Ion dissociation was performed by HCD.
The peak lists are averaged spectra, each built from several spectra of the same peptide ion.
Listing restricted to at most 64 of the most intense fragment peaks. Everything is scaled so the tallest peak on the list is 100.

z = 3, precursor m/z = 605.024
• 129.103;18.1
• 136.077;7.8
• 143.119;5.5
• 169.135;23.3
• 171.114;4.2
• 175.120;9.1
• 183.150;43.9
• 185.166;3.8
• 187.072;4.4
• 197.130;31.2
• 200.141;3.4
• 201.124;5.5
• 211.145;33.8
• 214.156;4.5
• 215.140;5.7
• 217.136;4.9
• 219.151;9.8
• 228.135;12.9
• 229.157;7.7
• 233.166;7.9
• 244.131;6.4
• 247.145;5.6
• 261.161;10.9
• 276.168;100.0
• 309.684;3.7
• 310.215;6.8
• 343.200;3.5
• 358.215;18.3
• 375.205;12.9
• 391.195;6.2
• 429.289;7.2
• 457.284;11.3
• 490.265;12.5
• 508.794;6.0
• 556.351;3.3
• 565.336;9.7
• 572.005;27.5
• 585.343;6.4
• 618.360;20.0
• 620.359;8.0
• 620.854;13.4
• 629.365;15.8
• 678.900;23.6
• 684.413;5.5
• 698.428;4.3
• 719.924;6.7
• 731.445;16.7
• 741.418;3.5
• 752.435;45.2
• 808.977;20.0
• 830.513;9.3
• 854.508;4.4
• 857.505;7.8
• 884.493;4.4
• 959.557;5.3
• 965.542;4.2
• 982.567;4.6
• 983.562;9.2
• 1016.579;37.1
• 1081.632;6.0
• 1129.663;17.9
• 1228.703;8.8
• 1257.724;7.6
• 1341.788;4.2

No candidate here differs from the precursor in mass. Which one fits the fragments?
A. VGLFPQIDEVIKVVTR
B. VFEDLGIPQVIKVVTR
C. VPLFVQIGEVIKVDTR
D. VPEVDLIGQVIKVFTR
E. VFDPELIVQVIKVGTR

C, i.e. VPLFVQIGEVIKVDTR.

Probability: 99%
Identified fragments: y1 +R = 175.12, y2 +T = 276.17, y3 +D = 391.20, y4 +V = 490.27, y5 +K = 618.36, y5 2+ = 309.68, y6 +I = 731.45, y7 +V = 830.51, y8 +E = 959.56, y9 +G = 1016.58, y9 2+ = 508.79, y10 +I = 1129.66, y10 2+ = 565.34, y11 +Q = 1257.72, y11 2+ = 629.37, y12 2+ +V = 678.90, y13 2+ +F = 752.44, y14 2+ +L = 808.98, y15 2+ +P = 857.51, y15 3+ = 572.01, b2 +VP = 197.13, b3 +L = 310.22, b4 +F = 457.28, b5 +V = 556.35, b6 +Q = 684.41, b9 +IGE = 983.56, y11-H2O 2+ = 620.36, y11-NH3 2+ = 620.85, a2 = 169.14, a4 = 429.29, internal IG-CO = 143.12, internal IG = 171.11, internal PL-CO = 183.15, internal GE = 187.07, internal VQ-CO = 200.14, internal PL = 211.15, internal FV-CO = 219.15, internal VQ = 228.14, internal LF-CO = 233.17, internal FV = 247.15, internal LF = 261.16, internal KVD = 343.20, internal PLF = 358.22, internal FVQ = 375.21, internal PLFVQ = 585.34, internal PLFVQI = 698.43